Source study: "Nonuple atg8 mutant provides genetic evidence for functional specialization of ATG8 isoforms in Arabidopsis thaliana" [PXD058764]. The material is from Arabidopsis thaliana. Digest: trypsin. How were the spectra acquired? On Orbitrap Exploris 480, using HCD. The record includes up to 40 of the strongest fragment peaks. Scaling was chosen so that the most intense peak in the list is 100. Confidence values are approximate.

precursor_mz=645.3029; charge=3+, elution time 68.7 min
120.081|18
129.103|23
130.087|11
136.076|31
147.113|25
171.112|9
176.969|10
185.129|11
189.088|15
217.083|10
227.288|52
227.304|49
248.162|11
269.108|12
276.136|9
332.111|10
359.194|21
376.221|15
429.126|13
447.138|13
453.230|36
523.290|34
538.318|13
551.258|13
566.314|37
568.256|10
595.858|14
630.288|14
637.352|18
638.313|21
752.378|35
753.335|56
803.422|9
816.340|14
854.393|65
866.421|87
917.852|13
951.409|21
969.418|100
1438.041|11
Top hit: LAMHIADNVDTDDFQTK
Confidence in the match: 99%
Modifications: none | Elemental formula: C82H128N22O30S | Mass error: -1.0 ppm | Share of listed intensity explained: 68% | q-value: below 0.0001
Peaks accounted for: immonium F at 120.081, y1-H2O at 129.103, y1-NH3 at 130.087, y1 at 147.113, b2 at 185.129, int(DT-CO) at 189.088, int(DT) at 217.083, y2 at 248.162, int(MH) at 269.108, int(FQ) at 276.136, int(DTD) at 332.111, y3-NH3 at 359.194, y3 at 376.221, int(DTDD) at 447.138, b4 at 453.230, y4 at 523.290, a5 at 538.318, b5 at 566.314, b6 at 637.352, y5 at 638.313, b7 at 752.378, y7 at 854.393, b8 at 866.421, y8-H2O at 951.409, y8 at 969.418